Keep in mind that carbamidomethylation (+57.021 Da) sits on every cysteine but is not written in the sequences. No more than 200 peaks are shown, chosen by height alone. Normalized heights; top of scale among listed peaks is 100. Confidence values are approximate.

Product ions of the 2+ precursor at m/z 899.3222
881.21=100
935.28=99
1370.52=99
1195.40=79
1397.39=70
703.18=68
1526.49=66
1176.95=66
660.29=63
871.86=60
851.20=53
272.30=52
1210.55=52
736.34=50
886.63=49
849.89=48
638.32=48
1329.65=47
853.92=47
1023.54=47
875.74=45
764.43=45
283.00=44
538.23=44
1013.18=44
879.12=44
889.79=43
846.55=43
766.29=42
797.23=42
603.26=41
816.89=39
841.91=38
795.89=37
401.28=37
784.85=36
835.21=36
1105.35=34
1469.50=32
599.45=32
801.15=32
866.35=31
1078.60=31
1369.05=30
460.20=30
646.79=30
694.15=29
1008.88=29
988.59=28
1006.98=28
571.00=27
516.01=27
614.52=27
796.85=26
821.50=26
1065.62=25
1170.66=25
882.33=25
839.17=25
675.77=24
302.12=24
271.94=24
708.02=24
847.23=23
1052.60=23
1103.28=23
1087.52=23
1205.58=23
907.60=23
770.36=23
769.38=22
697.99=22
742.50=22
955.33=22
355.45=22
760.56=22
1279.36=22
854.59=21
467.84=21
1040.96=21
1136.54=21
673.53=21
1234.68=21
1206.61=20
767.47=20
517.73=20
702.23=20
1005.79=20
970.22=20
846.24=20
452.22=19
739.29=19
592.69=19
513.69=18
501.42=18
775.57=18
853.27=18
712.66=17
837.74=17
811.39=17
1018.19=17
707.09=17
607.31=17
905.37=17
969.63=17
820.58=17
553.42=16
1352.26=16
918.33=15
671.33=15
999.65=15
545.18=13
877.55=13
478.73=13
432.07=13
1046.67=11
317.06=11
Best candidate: VGDGVCDCCDGSDEPR (prob. 99%)
Molecular formula: C66H104N22O31S3
Monoisotopic mass: 1796.6400 Da
Precursor mass error: -5.6 ppm
Intensity explained: 24%
Source protein: Glucosidase 2 subunit beta (AB1Y20_011864, A0AB34IKM1)
Organism: Prymnesium parvum
Measured neutral mass: 1796.630 Da
Marked peaks: 401.28: y(3), 603.26: y(5), 660.29: y(6), 775.57: y(7), 935.28: y(8), 1210.55: y(10), 1370.52: y(11), 1469.50: y(12), 821.50: y(14) 2+, 849.89: y(15) 2+, 703.18: b(7), 1023.54: b(9), 1195.40: b(11), 1397.39: b(13), 918.33: y(8)-NH3, 271.94: b(3) or y(2), 1526.49: y(13) or b(14)

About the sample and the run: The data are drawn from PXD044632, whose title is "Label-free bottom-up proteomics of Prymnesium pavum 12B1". Sample from Prymnesium parvum. Digestion was done with trypsin. The fragmentation method was CID, and the measurements were made on Orbitrap Fusion. Low-resolution MS/MS; allow 0.5 m/z on fragment masses.